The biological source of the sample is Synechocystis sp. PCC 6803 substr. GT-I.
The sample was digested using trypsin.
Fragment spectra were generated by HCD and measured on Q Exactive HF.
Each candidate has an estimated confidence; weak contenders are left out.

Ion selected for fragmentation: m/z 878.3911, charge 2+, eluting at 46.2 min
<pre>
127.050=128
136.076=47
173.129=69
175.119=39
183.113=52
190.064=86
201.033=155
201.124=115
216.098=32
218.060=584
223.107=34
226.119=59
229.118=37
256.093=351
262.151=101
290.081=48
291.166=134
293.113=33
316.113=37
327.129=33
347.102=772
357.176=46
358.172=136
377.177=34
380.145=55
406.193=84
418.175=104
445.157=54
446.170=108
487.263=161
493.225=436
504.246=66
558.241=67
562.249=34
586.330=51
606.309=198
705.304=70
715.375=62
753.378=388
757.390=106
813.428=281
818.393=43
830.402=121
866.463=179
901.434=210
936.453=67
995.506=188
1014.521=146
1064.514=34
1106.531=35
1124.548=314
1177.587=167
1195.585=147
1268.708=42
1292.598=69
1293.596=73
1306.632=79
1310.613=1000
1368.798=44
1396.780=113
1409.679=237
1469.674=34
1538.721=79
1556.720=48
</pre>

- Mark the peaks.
  291.166 = y3+ | 406.193 = y4+ | 493.225 = y5+ | 606.309 = y6+ | 753.378 = y7+ | 866.463 = y8+ | 995.506 = y9+ | 1124.548 = y10+ | 1195.585 = y11+ | 1310.613 = y12+ | 1409.679 = y13+ | 1538.721 = y14+ | 218.060 = b2+ | 347.102 = b3+ | 446.170 = b4+ | 1106.531 = y10-H2O+ | 1292.598 = y12-H2O+ | 1293.596 = y12-NH3+ | 190.064 = a2+ | 418.175 = a4+ | 173.129 = internal-IS-CO | 183.113 = internal-IS-H2O | 201.124 = internal-IS | 229.118 = internal-EV | 290.081 = internal-C(cam)E | 316.113 = internal-N(deam)AE | 445.157 = internal-N(deam)AEE

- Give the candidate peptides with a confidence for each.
  GC(cam)EVN(deam)AEEIFISDGSK, firm, 99%

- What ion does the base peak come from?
  The peak at m/z 1310.613 is assigned to y12+, which represents the last 12 residues (NAEEIFISDGSK), charge 1+.

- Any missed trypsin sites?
  Zero missed sites.

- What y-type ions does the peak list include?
  y3, y4, y5, y6, y7, y8, y9, y10, y11, y12, y13 and y14.